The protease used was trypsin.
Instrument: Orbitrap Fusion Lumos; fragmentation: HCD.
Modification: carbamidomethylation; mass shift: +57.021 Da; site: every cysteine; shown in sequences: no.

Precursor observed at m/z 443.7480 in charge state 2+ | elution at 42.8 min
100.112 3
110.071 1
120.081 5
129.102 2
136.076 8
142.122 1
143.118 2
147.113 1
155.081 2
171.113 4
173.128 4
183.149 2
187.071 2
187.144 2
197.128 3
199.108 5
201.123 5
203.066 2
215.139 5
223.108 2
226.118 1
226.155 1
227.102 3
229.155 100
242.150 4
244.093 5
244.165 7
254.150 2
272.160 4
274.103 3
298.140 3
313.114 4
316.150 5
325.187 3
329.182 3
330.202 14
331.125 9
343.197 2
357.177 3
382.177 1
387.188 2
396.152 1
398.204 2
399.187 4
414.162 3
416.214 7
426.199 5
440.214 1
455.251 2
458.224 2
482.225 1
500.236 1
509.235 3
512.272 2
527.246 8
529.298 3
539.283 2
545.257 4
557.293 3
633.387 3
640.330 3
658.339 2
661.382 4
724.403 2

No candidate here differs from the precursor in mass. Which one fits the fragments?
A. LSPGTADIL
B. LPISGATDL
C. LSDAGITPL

C

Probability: 98%
Assigned peaks:
int. GI-CO: 143.118
int. GI: 171.113
a2: 173.128
int. DA: 187.071
int. IT-CO: 187.144
int. IT-H2O: 197.128
int. TP: 199.108
b2: 201.123
int. SD: 203.066
int. IT: 215.139
y2: 229.155
int. AGI: 242.150
int. DAG: 244.093
int. GIT-H2O: 254.150
int. GIT: 272.160
int. SDA: 274.103
b3-H2O: 298.140
b3: 316.150
y3: 330.202
int. SDAG: 331.125
int. AGIT: 343.197
int. DAGI: 357.177
b4: 387.188
b5-H2O: 426.199
a6: 529.298
b6-H2O: 539.283
b6: 557.293
b7-H2O: 640.330
b7: 658.339